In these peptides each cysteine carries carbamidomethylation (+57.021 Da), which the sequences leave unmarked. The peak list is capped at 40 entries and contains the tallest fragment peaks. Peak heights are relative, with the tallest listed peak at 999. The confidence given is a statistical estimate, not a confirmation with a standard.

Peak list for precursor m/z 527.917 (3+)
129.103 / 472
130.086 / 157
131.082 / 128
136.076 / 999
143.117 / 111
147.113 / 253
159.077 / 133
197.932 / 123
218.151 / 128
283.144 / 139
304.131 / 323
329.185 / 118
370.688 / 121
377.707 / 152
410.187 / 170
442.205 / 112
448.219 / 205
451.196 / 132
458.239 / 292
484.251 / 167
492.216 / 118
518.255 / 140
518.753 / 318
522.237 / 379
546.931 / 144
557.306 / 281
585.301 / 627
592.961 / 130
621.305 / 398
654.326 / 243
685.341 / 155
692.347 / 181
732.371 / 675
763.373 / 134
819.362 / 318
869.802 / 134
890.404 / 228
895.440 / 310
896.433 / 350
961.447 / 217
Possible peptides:
  LREADSM(ox)AAVAEM(ox)R | 90%
Theoretical neutral mass: 1580.7287 Da | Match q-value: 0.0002 | Source protein: EVI5-like protein (EVI5L, Q96CN4) | Measured neutral mass: 1580.729 Da
Peak labels:
129.103 / 472 (unassigned)
130.086 / 157 (unassigned)
131.082 / 128 (unassigned)
136.076 / 999 (unassigned)
143.117 / 111 (unassigned)
147.113 / 253 (unassigned)
159.077 / 133 (unassigned)
197.932 / 123 (unassigned)
218.151 / 128 (unassigned)
283.144 / 139 (unassigned)
304.131 / 323 (unassigned)
329.185 / 118 (unassigned)
370.688 / 121 (unassigned)
377.707 / 152 (unassigned)
410.187 / 170 (b7²⁺)
442.205 / 112 (unassigned)
448.219 / 205 (unassigned)
451.196 / 132 (y3)
458.239 / 292 (y4-CH4SO)
484.251 / 167 (unassigned)
492.216 / 118 (unassigned)
518.255 / 140 (unassigned)
518.753 / 318 (unassigned)
522.237 / 379 (y4)
546.931 / 144 (unassigned)
557.306 / 281 (a5)
585.301 / 627 (b5)
592.961 / 130 (unassigned)
621.305 / 398 (y5)
654.326 / 243 (b6-H2O)
685.341 / 155 (unassigned)
692.347 / 181 (y6)
732.371 / 675 (unassigned)
763.373 / 134 (y7)
819.362 / 318 (b7)
869.802 / 134 (unassigned)
890.404 / 228 (b8)
895.440 / 310 (unassigned)
896.433 / 350 (unassigned)
961.447 / 217 (b9)

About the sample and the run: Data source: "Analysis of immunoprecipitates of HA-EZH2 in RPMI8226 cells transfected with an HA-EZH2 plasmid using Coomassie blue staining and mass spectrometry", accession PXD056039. Biological source: Homo sapiens. Experimental condition: strain: RPMI8226; material: myeloma cell line immunoprecipitate; genotype: transfected with HA-EZH2 plasmid; treatment: anti-HA immunoprecipitation (bait HA-EZH2); extract: anti-HA immunoprecipitate, SDS-PAGE gel band, trypsin digest. The digest was prepared with trypsin. Mass spectrometer LTQ Orbitrap, fragmentation HCD.